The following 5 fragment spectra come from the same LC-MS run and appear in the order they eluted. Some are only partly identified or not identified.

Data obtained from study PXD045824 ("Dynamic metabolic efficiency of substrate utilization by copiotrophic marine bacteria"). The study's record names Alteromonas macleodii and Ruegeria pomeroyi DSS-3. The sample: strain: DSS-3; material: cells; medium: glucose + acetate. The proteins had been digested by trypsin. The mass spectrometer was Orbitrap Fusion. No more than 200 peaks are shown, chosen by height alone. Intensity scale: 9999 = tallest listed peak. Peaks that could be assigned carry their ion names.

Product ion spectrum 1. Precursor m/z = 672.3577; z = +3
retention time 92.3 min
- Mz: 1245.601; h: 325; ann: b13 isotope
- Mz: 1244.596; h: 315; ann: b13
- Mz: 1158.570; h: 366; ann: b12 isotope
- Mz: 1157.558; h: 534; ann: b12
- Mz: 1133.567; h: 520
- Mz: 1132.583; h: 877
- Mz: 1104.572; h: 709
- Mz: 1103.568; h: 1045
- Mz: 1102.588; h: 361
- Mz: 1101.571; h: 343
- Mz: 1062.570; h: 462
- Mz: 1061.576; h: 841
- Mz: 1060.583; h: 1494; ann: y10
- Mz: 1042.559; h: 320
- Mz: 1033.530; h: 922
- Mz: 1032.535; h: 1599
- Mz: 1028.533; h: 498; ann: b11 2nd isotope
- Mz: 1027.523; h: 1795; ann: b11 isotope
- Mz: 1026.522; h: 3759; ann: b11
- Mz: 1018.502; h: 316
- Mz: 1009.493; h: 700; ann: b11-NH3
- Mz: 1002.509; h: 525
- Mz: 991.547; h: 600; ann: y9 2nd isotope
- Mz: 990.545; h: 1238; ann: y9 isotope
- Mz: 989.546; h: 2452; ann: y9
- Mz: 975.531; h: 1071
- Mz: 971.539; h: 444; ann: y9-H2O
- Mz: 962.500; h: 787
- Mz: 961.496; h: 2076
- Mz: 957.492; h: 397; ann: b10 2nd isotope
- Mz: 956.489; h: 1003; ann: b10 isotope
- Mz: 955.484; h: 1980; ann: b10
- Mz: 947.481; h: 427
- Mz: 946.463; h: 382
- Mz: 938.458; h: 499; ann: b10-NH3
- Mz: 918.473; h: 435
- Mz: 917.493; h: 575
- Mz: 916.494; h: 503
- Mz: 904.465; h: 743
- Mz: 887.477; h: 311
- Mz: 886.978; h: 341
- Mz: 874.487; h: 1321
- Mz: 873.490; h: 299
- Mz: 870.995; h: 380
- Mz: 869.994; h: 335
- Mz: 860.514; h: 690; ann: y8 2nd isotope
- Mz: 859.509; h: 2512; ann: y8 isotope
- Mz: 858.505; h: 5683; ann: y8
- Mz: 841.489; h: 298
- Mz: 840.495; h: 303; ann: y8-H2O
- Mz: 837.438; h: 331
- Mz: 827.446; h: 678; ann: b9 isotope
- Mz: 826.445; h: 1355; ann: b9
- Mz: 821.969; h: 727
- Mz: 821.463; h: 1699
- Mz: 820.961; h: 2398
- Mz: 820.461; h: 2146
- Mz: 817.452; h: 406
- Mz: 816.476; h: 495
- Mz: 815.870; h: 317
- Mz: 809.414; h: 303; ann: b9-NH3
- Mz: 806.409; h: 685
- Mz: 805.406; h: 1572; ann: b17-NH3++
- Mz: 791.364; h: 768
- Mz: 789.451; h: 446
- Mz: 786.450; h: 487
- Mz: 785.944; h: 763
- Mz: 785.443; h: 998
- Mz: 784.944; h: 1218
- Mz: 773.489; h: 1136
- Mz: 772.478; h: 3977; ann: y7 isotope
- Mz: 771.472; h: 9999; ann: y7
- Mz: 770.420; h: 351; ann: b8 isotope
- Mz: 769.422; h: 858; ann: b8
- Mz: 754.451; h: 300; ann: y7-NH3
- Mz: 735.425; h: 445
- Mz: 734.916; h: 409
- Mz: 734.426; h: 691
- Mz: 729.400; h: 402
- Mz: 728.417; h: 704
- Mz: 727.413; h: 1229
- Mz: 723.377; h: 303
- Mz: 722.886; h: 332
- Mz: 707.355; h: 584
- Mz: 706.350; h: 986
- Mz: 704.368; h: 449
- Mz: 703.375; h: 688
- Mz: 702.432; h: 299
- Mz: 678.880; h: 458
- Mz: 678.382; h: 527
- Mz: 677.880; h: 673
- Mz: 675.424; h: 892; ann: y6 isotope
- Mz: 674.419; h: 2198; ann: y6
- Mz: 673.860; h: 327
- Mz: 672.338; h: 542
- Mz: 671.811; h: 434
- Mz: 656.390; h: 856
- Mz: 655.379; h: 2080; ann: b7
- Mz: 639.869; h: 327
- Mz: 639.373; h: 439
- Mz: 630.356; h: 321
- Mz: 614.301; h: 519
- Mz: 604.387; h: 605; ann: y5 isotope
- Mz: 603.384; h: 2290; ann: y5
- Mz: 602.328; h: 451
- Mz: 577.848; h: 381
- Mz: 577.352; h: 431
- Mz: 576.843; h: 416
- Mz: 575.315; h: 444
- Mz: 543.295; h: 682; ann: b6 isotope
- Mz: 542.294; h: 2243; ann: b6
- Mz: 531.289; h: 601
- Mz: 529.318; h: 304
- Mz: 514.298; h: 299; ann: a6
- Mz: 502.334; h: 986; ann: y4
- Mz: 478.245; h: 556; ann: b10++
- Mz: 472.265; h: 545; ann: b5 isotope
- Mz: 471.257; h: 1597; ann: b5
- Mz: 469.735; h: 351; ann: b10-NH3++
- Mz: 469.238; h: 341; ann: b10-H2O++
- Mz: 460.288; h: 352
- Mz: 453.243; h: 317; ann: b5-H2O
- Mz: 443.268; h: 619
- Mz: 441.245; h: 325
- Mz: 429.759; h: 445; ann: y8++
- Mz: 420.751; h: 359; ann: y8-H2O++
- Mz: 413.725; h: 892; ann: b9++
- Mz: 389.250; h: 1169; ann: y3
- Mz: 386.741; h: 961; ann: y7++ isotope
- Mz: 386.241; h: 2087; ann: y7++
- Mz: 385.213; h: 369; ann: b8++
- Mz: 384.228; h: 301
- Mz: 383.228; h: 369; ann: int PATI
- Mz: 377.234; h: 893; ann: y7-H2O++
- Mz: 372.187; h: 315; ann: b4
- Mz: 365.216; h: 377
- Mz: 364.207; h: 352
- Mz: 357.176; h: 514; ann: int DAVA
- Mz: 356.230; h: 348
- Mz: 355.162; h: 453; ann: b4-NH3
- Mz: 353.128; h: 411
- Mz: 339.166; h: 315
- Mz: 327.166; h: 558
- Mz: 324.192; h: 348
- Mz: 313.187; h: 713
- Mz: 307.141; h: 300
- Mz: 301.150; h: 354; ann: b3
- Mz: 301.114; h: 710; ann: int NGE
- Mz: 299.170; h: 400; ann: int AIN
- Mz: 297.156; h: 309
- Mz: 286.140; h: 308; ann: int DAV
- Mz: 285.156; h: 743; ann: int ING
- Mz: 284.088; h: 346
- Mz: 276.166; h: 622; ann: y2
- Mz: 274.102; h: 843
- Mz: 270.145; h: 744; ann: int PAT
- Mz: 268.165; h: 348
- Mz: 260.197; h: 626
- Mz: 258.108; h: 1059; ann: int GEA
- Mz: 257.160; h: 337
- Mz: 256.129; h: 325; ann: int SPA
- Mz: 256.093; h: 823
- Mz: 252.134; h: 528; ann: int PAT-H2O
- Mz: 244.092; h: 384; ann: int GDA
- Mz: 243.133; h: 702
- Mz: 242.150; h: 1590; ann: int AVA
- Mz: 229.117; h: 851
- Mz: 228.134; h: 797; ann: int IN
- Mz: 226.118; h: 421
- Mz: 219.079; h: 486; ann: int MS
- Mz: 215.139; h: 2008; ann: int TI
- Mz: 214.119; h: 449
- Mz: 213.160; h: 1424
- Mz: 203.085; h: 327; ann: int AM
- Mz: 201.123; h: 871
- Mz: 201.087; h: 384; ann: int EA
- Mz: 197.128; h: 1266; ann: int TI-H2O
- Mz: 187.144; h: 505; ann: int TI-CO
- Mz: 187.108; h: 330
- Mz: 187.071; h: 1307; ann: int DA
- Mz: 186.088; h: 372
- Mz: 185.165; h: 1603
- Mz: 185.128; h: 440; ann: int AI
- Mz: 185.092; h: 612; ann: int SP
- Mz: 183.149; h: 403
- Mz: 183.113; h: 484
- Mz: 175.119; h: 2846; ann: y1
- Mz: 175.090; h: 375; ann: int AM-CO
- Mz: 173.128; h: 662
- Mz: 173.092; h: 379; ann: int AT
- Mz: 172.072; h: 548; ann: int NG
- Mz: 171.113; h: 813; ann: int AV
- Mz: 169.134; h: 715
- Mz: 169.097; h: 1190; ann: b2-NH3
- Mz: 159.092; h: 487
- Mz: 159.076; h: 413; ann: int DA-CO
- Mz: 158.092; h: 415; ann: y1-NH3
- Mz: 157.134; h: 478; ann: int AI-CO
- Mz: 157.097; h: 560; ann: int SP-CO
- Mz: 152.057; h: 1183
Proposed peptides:
1) KGDAVAINGEAMSPATILTR - 99%
Specificity: one end was not made by the enzyme

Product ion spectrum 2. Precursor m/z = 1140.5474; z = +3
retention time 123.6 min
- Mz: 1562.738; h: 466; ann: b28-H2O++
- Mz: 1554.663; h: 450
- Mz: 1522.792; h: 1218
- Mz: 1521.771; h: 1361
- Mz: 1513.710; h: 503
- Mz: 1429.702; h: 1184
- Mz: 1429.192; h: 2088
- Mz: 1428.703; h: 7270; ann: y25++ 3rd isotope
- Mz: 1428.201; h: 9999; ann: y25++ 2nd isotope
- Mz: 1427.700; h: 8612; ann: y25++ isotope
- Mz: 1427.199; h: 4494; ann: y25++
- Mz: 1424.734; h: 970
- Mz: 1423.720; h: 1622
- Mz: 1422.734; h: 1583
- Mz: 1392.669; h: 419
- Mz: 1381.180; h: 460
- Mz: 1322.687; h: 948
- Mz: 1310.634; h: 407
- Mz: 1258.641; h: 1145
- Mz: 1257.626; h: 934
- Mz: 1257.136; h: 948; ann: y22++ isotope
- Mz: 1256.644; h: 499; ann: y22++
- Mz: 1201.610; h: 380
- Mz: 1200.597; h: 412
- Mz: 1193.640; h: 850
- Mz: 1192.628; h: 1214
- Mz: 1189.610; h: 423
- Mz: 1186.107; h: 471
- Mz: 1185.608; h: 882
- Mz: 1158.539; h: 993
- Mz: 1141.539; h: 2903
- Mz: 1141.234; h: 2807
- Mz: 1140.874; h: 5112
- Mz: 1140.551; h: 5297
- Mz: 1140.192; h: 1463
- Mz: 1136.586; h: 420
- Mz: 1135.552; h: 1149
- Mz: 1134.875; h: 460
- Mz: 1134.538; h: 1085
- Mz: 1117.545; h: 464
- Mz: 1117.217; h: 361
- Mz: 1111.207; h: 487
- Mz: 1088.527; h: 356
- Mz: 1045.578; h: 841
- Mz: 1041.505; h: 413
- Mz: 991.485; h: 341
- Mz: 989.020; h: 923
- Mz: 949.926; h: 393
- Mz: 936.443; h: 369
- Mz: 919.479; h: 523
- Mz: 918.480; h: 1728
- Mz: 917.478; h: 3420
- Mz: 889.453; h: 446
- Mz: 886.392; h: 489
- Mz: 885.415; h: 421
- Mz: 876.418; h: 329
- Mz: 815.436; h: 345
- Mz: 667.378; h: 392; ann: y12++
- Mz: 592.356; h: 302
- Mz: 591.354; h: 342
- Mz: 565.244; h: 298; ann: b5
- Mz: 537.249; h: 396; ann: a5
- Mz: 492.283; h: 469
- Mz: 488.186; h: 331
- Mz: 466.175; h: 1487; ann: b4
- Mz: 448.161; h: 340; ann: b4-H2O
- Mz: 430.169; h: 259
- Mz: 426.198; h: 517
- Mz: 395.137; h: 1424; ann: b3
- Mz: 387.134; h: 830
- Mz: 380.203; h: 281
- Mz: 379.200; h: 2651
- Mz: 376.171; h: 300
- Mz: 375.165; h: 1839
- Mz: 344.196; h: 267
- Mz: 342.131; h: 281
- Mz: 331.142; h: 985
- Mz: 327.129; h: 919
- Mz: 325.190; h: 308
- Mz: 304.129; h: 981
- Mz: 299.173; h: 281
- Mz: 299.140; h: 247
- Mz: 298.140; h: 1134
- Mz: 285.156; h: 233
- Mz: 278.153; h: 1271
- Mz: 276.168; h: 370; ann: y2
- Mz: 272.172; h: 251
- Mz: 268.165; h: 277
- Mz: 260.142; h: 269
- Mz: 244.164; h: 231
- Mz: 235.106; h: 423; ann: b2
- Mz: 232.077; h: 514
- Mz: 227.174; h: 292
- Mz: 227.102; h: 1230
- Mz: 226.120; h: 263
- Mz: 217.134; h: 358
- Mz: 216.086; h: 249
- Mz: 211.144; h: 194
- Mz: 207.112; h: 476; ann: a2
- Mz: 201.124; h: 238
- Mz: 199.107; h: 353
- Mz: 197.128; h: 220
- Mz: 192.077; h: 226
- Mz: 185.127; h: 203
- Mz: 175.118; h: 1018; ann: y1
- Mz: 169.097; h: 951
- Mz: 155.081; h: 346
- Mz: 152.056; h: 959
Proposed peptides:
1) SFC(cam)AVPEDIEMYSPLTDESGTARYPIVLTR with an M+2 precursor - 90%

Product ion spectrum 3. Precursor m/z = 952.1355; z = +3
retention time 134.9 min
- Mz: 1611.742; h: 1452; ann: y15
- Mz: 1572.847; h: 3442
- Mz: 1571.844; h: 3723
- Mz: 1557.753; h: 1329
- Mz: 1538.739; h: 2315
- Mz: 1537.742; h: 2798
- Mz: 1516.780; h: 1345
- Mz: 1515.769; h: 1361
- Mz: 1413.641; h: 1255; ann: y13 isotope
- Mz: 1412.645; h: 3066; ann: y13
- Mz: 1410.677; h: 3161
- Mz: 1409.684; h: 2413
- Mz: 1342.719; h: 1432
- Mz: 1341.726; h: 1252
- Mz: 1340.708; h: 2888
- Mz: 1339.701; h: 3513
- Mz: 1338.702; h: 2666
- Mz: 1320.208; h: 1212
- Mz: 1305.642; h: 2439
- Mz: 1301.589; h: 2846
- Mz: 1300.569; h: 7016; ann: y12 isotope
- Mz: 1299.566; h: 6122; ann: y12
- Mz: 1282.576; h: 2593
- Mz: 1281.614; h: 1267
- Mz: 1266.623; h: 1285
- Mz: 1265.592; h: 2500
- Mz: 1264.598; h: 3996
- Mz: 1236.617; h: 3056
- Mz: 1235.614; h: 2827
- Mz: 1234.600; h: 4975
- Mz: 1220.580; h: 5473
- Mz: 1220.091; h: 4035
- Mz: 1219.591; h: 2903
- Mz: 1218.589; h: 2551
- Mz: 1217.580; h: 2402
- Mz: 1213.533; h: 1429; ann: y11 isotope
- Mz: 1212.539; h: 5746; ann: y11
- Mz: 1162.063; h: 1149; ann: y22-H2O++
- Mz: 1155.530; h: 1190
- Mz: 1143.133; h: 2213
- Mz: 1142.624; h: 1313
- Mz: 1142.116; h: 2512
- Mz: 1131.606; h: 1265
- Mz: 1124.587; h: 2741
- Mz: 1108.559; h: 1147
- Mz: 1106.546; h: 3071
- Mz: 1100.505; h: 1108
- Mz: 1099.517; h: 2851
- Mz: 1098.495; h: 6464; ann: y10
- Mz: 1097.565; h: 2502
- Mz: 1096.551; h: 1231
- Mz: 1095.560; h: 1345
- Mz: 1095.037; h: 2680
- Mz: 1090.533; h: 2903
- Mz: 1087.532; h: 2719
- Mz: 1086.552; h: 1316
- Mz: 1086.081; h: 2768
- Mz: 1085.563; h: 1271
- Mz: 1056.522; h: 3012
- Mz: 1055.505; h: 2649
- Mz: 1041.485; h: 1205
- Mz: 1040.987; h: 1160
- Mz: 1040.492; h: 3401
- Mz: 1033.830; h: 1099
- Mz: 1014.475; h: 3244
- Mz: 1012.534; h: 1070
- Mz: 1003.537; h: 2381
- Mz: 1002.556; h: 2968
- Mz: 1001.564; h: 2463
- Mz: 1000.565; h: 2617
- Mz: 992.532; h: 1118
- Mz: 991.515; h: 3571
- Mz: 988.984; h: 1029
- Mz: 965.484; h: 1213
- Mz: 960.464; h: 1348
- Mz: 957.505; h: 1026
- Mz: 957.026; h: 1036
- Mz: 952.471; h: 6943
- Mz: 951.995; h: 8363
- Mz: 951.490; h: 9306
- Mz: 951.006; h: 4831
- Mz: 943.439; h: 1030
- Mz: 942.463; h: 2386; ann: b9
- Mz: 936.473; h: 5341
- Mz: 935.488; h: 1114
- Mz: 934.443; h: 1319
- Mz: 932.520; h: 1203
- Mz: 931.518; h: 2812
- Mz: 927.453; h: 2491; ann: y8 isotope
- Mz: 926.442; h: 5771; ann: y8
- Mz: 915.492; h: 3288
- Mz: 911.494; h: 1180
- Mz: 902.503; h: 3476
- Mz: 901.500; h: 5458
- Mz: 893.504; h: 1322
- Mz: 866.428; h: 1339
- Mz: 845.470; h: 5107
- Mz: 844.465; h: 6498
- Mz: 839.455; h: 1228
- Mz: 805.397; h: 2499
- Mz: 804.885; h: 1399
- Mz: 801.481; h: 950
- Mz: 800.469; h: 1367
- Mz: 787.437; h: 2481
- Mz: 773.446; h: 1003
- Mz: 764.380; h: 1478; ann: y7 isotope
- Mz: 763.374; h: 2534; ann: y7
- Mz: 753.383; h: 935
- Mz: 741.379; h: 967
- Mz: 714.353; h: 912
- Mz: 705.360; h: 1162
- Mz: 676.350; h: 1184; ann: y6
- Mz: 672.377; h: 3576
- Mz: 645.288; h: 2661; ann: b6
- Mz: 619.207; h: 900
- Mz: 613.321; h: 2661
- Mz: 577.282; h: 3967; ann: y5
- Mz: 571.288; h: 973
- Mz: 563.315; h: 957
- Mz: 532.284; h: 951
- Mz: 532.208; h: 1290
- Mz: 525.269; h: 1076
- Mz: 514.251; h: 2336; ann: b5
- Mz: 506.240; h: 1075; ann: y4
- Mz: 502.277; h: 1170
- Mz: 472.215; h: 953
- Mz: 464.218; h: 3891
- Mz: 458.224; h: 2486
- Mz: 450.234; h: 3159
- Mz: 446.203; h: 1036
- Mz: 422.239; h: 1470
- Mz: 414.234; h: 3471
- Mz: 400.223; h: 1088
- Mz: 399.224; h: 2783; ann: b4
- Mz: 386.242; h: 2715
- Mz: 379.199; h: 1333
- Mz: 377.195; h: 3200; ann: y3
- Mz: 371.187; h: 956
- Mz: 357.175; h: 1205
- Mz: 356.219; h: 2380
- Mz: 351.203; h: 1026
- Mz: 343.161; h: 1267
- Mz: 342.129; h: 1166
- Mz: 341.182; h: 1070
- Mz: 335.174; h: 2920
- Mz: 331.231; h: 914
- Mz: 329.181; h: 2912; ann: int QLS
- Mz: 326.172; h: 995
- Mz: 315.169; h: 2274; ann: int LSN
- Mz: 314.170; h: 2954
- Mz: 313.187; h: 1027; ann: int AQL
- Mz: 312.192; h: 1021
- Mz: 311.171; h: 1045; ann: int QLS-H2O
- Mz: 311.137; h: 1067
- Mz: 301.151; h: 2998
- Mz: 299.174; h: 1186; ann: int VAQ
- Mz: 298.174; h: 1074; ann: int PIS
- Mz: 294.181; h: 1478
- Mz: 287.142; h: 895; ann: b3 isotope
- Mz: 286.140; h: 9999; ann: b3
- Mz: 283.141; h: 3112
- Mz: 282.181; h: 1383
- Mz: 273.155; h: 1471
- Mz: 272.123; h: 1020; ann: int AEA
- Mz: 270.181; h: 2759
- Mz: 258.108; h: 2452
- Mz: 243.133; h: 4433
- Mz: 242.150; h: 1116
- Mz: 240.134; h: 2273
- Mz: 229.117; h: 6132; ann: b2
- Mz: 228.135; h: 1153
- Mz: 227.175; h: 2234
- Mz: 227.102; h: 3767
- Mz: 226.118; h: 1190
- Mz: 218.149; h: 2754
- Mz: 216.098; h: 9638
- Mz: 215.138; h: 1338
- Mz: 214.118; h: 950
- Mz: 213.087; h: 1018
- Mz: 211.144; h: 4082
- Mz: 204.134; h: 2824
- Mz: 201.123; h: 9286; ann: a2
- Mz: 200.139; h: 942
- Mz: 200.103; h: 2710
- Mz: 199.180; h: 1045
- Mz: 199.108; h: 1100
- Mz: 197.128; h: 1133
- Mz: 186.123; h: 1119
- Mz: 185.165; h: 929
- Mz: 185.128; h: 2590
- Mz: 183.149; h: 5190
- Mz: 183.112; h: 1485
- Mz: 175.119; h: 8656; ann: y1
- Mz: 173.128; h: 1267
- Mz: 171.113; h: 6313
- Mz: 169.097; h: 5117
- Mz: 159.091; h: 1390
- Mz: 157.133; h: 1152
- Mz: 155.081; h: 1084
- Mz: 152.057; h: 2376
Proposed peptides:
1) DLGIDMPISTTVAQLSNGDYSVAEAMR - 90%

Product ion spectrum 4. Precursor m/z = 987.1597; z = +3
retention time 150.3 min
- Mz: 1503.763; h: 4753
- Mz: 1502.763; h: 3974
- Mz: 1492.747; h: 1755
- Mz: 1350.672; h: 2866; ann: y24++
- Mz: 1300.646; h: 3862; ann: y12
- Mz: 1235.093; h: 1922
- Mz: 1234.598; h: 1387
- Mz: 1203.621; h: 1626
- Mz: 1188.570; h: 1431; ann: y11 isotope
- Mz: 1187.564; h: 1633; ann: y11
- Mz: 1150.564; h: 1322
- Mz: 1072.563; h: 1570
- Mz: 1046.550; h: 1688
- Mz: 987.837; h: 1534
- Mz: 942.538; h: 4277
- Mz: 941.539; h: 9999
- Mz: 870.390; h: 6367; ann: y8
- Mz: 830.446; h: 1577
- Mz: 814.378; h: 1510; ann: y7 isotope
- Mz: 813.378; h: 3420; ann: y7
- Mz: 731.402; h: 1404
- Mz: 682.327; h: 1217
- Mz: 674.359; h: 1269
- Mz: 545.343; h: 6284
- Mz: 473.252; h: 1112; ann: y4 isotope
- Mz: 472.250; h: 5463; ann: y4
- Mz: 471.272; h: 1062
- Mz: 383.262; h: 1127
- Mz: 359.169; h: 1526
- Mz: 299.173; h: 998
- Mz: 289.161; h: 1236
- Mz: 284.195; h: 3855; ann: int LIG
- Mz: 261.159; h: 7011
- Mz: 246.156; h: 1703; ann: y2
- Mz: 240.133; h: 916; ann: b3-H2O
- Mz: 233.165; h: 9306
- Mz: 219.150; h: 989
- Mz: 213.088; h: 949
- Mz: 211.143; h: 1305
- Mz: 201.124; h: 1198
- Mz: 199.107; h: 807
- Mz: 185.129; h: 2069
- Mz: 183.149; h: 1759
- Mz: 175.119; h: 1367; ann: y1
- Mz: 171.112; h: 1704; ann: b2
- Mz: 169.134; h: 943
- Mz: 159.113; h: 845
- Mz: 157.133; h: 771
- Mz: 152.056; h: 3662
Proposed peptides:
1) GLSQQDSFPQDVIELIGFLGPEDPEAR with an M+2 precursor - 90%

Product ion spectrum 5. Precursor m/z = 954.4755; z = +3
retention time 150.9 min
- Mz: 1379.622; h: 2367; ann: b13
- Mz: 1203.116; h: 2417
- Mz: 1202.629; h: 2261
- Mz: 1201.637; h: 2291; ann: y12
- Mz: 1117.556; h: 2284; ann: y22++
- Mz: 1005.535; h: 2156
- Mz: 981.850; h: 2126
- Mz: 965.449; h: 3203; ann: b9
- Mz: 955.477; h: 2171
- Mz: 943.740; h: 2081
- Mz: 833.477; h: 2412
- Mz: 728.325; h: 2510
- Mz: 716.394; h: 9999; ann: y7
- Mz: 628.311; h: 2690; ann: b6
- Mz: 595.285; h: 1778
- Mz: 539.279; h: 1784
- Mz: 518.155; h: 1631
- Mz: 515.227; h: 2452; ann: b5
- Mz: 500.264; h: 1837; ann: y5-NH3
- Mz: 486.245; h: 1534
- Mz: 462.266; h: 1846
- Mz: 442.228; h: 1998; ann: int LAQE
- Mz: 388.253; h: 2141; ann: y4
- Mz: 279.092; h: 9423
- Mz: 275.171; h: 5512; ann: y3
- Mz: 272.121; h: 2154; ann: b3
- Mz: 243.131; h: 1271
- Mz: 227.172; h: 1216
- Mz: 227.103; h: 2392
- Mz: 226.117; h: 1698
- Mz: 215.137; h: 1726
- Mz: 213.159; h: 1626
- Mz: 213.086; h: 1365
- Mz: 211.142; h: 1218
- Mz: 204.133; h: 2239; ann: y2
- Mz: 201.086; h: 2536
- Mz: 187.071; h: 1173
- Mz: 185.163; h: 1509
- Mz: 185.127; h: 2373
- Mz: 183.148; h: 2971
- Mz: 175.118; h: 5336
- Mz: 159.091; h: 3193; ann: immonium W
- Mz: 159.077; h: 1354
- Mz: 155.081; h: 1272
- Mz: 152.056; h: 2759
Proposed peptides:
1) AAEWGLVTDLADDPLAEATALAQEIAGK and a sodium ion in place of a proton (+21.982 Da), position not fixed by the fragments - 40%